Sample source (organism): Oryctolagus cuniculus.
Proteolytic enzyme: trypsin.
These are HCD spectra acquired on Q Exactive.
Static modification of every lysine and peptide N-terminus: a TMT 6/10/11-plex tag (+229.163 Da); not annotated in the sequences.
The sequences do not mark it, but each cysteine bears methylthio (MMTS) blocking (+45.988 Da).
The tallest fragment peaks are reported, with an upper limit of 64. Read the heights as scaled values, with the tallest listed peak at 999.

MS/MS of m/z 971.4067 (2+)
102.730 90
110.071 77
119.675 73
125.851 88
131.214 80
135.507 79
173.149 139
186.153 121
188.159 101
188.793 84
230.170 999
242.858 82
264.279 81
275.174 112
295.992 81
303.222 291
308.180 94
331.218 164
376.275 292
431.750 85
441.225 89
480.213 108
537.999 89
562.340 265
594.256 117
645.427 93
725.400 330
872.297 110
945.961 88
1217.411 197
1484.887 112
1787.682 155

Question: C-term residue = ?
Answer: The residue is lysine (K).

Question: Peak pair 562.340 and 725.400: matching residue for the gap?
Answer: Observed difference: 163.060. Matching residue: tyrosine (Y). Residue mass: 163.063.

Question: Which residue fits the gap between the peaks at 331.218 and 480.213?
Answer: The difference is 148.995, which corresponds to cysteine (C) with methylthio (MMTS) blocking, residue mass 148.997.

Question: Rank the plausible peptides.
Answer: TCNCETEDYGEK, firm

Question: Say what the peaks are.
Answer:
230.17	whole tag
725.40	y4
376.28	y1
303.22	a1
562.34	y3
1217.41	b8
331.22	b1
594.26	b3
872.30	b5
480.21	b2

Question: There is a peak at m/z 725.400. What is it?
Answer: Identity of m/z 725.400: y4 - the last 4 residues (YGEK), charge 1+.

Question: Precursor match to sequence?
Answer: The error is -2.1 ppm, given a calculated m/z of 971.4088.

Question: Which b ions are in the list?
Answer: b1, b2, b3, b5 and b8.

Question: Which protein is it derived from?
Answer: Heterogeneous nuclear ribonucleoprotein U (HNRNPU, A0A5F9DF84), residues 388 to 399.